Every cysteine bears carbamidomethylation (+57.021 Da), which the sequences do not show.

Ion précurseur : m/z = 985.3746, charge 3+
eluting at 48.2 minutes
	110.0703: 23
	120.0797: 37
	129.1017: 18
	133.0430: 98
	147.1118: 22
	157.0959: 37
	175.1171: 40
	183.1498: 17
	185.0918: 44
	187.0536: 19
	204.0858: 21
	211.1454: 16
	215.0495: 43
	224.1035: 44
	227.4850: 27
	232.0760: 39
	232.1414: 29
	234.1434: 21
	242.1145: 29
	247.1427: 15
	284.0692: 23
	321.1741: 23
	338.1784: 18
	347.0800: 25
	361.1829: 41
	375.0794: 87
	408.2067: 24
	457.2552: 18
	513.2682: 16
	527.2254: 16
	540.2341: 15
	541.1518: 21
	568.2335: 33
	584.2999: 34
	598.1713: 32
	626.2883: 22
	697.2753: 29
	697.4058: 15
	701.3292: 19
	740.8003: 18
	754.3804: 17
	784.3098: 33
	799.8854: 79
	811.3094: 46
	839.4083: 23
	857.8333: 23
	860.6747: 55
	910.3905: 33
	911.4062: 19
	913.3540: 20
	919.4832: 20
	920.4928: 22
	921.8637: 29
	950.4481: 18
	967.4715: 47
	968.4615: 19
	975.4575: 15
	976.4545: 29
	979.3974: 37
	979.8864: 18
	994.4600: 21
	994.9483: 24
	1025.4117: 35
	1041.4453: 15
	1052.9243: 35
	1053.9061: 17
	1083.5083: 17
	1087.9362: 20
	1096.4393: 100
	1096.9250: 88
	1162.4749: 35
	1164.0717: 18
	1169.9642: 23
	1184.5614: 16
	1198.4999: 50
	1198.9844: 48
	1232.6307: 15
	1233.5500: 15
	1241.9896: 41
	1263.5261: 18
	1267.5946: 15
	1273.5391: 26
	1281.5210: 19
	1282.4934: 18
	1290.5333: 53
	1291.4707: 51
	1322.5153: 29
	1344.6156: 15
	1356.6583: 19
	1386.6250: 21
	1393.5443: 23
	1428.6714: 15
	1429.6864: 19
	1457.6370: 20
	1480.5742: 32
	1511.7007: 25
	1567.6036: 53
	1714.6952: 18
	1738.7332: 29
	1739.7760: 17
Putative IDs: no peptide assigned
Neutral mass: 2953.102 Da

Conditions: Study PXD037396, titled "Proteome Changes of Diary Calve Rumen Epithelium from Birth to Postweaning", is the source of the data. The biological material was derived from Bos taurus. Protein digestion was performed with trypsin. Data were collected with HCD fragmentation on Q Exactive HF.